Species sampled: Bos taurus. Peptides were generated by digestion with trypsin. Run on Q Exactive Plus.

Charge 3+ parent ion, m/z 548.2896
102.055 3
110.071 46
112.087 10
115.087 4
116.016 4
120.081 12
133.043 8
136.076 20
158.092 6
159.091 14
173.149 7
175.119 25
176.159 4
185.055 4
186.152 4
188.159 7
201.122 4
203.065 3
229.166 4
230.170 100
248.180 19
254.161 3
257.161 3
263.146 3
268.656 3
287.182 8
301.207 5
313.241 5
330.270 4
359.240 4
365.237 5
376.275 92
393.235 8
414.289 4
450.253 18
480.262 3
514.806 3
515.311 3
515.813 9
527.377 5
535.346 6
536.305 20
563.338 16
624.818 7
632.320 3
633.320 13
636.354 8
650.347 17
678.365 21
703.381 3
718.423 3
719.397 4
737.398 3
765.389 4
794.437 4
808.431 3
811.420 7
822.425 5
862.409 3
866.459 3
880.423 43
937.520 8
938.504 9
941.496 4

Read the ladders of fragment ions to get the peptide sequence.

For the precursor at m/z 548.2896 in charge state 3+, the neutral mass is 1641.847 Da.

y ions in order from the C-terminus, measured from water plus a proton (19.018):
y1 376.275: +357.257 = K(+229.16)
y2 536.305: +160.030 = C(+57.02)
y3 650.347: +114.042 = N
Interval from the last y ion to the full peptide (MH+): 992.51 = a gap that this step does not resolve

b ions: N-terminus first, starting mass one proton (1.007):
b1 393.235: +392.228 = Y with the terminal +229.16
b2 450.253: +57.018 = G
b3 563.338: +113.085 = L/I
b4 678.365: +115.027 = D
b5 765.389: +87.024 = S
b6 880.423: +115.034 = D

Across the two ladders, b 880.423 to the complement of y 650.347: 113.09 = L/I

The peptide in the match is [TMT6plex]-YGLDSDLNC[Carbamidomethyl]K[TMT6plex], at 1641.844 Da by calculation. Telling L from I takes more than these masses.

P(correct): 0.99
Peak labels: 230.170 -> whole tag; 376.275 -> y1; 880.423 -> b6; 678.365 -> b4; 536.305 -> y2; 136.076 -> imm Y; 450.253 -> b2; 650.347 -> y3; 563.338 -> b3; 633.320 -> y3-NH3; 393.235 -> b1; 133.043 -> imm C(cam); 535.346 -> a3; 365.237 -> a1; 185.055 -> internal-DS-H2O; 765.389 -> b5; 203.065 -> internal-DS; 737.398 -> a5; 862.409 -> b6-H2O; 268.656 -> y2++